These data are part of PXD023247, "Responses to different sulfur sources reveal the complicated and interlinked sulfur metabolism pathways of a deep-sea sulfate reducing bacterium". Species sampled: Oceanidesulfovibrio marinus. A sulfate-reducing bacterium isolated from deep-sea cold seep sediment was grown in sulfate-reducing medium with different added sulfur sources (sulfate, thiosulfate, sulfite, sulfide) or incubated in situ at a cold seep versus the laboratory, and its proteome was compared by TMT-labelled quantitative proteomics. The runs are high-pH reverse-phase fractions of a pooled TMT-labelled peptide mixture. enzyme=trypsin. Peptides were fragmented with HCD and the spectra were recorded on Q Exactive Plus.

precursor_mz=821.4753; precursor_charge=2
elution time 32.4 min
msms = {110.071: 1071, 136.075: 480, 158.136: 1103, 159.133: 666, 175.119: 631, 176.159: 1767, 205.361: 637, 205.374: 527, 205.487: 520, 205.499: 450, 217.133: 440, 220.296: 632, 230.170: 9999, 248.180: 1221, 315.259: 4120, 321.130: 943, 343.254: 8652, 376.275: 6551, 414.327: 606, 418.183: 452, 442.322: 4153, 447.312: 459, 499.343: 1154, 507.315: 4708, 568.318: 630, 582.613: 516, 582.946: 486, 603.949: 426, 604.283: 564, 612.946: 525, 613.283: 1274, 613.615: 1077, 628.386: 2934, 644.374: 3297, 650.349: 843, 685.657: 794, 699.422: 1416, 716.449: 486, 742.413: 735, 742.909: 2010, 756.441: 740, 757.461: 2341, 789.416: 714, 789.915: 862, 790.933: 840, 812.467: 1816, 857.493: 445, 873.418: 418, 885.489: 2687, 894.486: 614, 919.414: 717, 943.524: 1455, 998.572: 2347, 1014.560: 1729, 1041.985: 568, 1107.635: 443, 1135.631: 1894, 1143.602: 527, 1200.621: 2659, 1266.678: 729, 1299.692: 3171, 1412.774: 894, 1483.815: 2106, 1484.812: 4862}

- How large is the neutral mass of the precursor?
  With 1.00728 as the proton mass, (m/z − 1.00728) × 2 = 1640.936 Da.

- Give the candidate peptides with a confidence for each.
  [TMT6plex]-IVGEAGELHMK[TMT6plex], probability 99%

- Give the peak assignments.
  H immonium: 110.07
tag ion: 230.17
a1: 315.26
b1: 343.25
y1: 376.28
a2: 414.33
b2: 442.32
b3: 499.34
y2: 507.32
b9++: 568.32
b4: 628.39
y3: 644.37
y10++: 650.35
b5: 699.42
b6: 756.44
y4: 757.46
precursor-H2O++: 812.47
a7: 857.49
b7: 885.49
y6: 943.52
b8: 998.57
y7: 1014.56
a9: 1107.64
b9: 1135.63
y8: 1143.60
y9: 1200.62
b10: 1266.68
y10: 1299.69

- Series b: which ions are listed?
  b1, b2, b3, b4, b5, b6, b7, b8, b9 and b10.

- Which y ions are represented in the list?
  y1, y2, y3, y4, y6, y7, y8, y9 and y10.

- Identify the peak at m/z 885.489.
  The ion b7 accounts for m/z 885.489: the first 7 residues (IVGEAGE), charge 1+.

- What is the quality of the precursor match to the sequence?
  With a calculated m/z of 821.4736, the error comes to +2.1 ppm.